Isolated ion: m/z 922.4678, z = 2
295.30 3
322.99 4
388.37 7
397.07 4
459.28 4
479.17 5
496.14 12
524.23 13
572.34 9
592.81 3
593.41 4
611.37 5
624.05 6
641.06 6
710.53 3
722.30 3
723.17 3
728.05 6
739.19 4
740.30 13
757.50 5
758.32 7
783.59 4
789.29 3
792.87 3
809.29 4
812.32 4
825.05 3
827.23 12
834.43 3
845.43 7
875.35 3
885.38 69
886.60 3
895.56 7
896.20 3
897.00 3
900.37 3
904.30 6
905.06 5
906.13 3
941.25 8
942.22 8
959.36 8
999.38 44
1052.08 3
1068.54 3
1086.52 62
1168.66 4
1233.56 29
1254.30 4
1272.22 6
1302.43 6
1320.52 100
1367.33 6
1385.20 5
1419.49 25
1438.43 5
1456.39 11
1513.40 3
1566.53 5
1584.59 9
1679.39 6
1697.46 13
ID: GYGFVSFSNPTDLAGAIK, 0.99
Elemental formula: C85H126N20O26
Calculated mass: 1842.9152 Da
Share of listed intensity explained: 76%
Bond coverage: 13 of 17
Source protein: Os08g0567200 protein (Os08g0567200, Q6Z1N1)
Position in protein: 169-186
Neutral mass: 1842.921 Da
Interpreted peaks:
mz,ion
397.07,a4
459.28,y5
496.14,a5
524.23,b5
572.34,y6
611.37,b6
710.53,y14(2+)
740.30,b7-H2O
758.32,b7
812.32,y16(2+)
827.23,b8-H2O
845.43,b8
885.38,y9
941.25,b9-H2O
959.36,b9
999.38,y10
1068.54,y11-H2O
1086.52,y11
1233.56,y12
1254.30,b12-H2O
1302.43,y13-H2O
1320.52,y13
1419.49,y14
1438.43,b14-H2O
1456.39,b14
1513.40,b15
1584.59,b16
1697.46,b17

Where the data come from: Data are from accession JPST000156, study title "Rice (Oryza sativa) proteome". The sample is from Oryza sativa. Sample conditions: material: undifferentiated cultured cells; extract: tryptic digest; fraction: IEF fraction 4. The digesting enzyme was trypsin. Spectra from LTQ Orbitrap. The fragment scans are low resolution (about ±0.5 m/z).